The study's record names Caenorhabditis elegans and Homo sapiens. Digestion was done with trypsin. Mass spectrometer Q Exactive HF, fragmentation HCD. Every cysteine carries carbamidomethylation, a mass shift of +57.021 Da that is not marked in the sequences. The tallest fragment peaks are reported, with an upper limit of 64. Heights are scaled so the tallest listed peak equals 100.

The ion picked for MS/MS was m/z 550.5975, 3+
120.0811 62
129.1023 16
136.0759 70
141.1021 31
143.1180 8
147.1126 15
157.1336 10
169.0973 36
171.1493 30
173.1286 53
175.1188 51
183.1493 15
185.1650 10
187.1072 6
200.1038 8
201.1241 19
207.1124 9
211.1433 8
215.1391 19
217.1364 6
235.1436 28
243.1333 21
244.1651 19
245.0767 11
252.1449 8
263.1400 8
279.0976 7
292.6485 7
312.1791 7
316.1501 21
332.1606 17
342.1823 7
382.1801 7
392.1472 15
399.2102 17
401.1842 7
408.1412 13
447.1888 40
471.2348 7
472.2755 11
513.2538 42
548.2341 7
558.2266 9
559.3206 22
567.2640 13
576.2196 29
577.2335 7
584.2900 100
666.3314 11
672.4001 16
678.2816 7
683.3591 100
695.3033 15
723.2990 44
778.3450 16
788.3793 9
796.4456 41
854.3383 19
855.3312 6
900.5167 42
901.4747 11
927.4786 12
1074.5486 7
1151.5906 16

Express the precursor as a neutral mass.
1648.771 Da = 3 × (m/z − 1.00728).

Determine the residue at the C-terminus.
Arginine, written R.

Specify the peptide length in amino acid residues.
It contains 14 residues.

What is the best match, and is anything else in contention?
1. PAYDEFMIVANSHR (confidence 99%)

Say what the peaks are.
ion	m/z
y6	683.36
y5	584.29
Y immonium	136.08
F immonium	120.08
y1	175.12
b6	723.30
y4	513.25
y7	796.45
b4	447.19
b2	169.10
a2	141.10
b7	854.34
b3	332.16
y3	399.21
a6	695.30
internal DEF	392.15
internal YDE	408.14
y5-NH3	567.26
y8	927.48
y6-NH3	666.33
internal DE	245.08
y2	312.18
internal YD	279.10
y5²⁺	292.65
y6²⁺	342.18
y3-NH3	382.18
y9	1074.55

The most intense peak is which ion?
The peak at m/z 683.3591 comes from y6, that is, the last 6 residues (VANSHR), charge 1+.

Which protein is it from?
Probable dolichyl-diphosphooligosaccharide--protein glycosyltransferase subunit 3 (ZK686.3, P34669, Caenorhabditis elegans), residues 78 to 91.

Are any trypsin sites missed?
None present.